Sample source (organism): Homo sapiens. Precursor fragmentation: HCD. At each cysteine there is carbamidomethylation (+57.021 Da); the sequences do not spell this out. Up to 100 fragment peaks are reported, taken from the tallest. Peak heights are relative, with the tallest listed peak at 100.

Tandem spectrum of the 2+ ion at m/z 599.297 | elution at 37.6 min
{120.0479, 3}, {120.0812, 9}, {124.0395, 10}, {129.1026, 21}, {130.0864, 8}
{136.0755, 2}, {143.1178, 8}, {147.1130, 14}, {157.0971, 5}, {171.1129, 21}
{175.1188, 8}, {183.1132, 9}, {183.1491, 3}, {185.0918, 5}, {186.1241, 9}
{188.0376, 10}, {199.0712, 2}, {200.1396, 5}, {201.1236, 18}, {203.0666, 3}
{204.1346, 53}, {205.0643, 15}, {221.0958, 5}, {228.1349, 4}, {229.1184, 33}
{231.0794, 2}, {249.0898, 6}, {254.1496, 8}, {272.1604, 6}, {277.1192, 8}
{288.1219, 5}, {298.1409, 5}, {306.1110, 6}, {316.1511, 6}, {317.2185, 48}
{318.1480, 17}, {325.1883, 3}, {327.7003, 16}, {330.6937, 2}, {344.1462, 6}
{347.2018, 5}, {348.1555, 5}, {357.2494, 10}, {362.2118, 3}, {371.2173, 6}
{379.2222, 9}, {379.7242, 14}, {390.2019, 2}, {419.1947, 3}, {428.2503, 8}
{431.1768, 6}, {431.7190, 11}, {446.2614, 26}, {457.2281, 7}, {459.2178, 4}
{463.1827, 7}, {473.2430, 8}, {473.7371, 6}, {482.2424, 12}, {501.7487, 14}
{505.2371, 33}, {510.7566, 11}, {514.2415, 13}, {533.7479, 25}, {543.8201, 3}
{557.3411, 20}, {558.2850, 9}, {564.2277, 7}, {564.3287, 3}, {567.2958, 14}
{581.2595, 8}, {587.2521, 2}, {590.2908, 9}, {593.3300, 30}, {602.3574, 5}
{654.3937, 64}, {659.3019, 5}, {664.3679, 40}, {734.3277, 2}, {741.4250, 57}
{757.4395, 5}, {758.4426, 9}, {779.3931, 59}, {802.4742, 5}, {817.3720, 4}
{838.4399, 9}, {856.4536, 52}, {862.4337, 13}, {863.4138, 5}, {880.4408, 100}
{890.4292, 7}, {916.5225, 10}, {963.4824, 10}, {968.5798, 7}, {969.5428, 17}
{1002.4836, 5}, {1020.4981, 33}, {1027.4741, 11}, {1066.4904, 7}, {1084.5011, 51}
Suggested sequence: LGM[Oxidation]TDAFELGK - near certain
Modifications: oxidation on M3 | Chemical formula: C52H84N12O18S | Monoisotopic mass: 1196.5747 Da | Explained intensity: 58% | Backbone bonds with an ion: 10 of 10 | Protein's organism: Homo sapiens | Neutral mass: 1196.579 Da | Order not fixed by the main ion series: none
Peak annotations:
immonium F: 120.0812
y(1)-H2O+: 129.1026
y(1)-NH3+: 130.0864
a(2)+: 143.1178
y(1)+: 147.1130
b(2)+: 171.1129
y(2)-H2O+: 186.1241
y(2)+: 204.1346
internal-GM[Oxidation]: 205.0643
internal-M[Oxidation]T-CO: 221.0958
internal-M[Oxidation]T-H2O: 231.0794
internal-M[Oxidation]T: 249.0898
b(3)-CH4SO+: 254.1496
internal-FE: 277.1192
internal-TDA: 288.1219
internal-GM[Oxidation]T: 306.1110
y(3)+: 317.2185
b(3)+: 318.1480
internal-AFE: 348.1555
y(7)++: 390.2019
b(4)+: 419.1947
y(4)-H2O+: 428.2503
y(8)-H2O++: 431.7190
y(4)+: 446.2614
internal-DAFE: 463.1827
y(9)-CH4SO++: 482.2424
y(9)-H2O++: 505.2371
y(9)++: 514.2415
y(10)-H2O++: 533.7479
parent-CH4SO++: 567.2958
b(6)-H2O+: 587.2521
parent-H2O++: 590.2908
y(5)+: 593.3300
y(6)+: 664.3679
y(7)+: 779.3931
b(8)-CH4SO+: 817.3720
y(8)-H2O+: 862.4337
y(8)-NH3+: 863.4138
y(8)+: 880.4408
y(9)-CH4SO+: 963.4824
y(10)-CH4SO+: 1020.4981
y(9)+: 1027.4741
y(10)-H2O+: 1066.4904
y(10)+: 1084.5011